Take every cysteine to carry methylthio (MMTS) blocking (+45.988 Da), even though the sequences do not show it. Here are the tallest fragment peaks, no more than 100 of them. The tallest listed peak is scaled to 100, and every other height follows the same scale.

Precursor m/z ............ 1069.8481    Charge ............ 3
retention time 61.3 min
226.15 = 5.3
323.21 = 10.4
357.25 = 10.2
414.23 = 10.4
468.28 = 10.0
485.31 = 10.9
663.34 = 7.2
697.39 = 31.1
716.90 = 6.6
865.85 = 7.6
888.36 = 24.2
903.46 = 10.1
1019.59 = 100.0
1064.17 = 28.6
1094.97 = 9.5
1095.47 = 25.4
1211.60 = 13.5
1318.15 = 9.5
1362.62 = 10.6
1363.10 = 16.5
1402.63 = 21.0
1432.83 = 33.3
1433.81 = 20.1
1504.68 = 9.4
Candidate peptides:
- SLENETLNKEEDCHSPTSKPPKPDQPLK, probable
Formula: C135H219N37O49S2; Calculated monoisotopic mass: 3206.5224 Da; Precursor error: +0.0 ppm; Share of listed intensity explained: 77%; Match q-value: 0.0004; Protein: Eukaryotic translation initiation factor 4B (EIF4B, P23588); Species: Homo sapiens; Precursor neutral mass: 3206.522 Da
Identified fragments: 226.15 internal KP, 323.21 internal KPP, 357.25 y3, 414.23 internal PTSK, 468.28 y4-NH3, 485.31 y4, 663.34 internal PPKPDQ, 697.39 y6, 716.90 y13^2+, 888.36 b15^2+, 903.46 y16^2+, 1019.59 y9, 1064.17 precursor-NH3^3+, 1094.97 b19^2+, 1318.15 y23^2+, 1402.63 b12, 1432.83 y13

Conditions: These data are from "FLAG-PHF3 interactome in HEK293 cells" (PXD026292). The sample was taken from Homo sapiens. Conditions of this sample: strain: HEK293T; material: cells (anti-FLAG immunoprecipitate); treatment: empty vector control; time: 48 h after transfection; extract: glycine eluate, trypsin digest. Peptides were produced with trypsin as the protease. Precursors were fragmented using HCD; instrument: Q Exactive.